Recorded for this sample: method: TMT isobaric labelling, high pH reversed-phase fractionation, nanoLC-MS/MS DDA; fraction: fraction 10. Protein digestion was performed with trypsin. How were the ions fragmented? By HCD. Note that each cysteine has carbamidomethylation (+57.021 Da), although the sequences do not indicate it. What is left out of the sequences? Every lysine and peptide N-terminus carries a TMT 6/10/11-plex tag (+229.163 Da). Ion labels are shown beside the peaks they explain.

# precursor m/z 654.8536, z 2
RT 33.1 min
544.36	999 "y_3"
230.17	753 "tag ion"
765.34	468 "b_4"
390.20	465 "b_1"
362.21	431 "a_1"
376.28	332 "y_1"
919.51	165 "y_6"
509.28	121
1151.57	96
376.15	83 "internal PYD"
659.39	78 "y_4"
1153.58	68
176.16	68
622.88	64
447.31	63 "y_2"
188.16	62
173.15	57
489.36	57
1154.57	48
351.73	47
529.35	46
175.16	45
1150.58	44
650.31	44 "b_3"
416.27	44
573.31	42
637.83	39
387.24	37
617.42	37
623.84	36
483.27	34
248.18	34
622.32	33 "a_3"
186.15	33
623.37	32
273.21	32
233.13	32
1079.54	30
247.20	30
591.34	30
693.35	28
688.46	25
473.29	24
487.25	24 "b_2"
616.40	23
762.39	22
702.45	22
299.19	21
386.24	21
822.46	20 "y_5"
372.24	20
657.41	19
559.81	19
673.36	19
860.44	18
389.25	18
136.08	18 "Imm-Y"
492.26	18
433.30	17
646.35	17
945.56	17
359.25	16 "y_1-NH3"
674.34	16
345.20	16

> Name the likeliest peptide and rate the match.
  CPYDPAK (confidence 99%)

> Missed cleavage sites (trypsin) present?
No, none.